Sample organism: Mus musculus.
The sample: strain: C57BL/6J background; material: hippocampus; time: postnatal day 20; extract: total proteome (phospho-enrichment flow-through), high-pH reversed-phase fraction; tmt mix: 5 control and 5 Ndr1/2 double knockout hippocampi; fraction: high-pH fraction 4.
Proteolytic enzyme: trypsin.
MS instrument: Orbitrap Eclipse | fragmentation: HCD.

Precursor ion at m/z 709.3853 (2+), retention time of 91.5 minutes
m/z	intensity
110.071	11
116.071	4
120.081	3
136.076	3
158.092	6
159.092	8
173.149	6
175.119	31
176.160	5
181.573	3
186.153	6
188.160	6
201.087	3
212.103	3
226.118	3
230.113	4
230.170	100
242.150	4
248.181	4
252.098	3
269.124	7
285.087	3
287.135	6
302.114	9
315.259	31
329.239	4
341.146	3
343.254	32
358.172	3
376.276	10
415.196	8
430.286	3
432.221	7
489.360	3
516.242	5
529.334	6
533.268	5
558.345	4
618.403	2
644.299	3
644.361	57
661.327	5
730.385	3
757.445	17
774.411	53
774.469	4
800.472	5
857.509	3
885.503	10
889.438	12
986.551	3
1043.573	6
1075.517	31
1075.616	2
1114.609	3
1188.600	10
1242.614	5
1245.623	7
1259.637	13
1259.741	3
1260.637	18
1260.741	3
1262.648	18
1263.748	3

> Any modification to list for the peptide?
Yes, the peptide has a TMT 6/10/11-plex tag on the N-terminus.

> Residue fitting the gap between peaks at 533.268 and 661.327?
Measured gap 128.059 versus residue mass 128.059: a match to glutamine (Q).

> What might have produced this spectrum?
#1 [TMT6plex]-IWDLQTGAER 0.99

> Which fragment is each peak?
158.092 is y1-NH3; 159.092 is imm W; 175.119 is y1; 201.087 is int AE; 212.103 is int QT-H2O; 230.113 is int QT; 230.170 is intact tag; 242.150 is int LQ; 287.135 is y2-NH3; 302.114 is int WD; 315.259 is a1; 343.254 is b1; 358.172 is y3-NH3; 415.196 is y4-NH3; 432.221 is y4; 516.242 is y5-NH3; 529.334 is b2; 533.268 is y5; 644.299 is y6-NH3; 644.361 is b3; 661.327 is y6; 757.445 is b4; 774.411 is y7; 857.509 is a5; 885.503 is b5; 889.438 is y8; 986.551 is b6; 1043.573 is b7; 1075.517 is y9; 1114.609 is b8

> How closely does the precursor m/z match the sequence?
The error is -0.3 ppm, given a calculated m/z of 709.3855.

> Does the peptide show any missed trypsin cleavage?
Zero missed sites.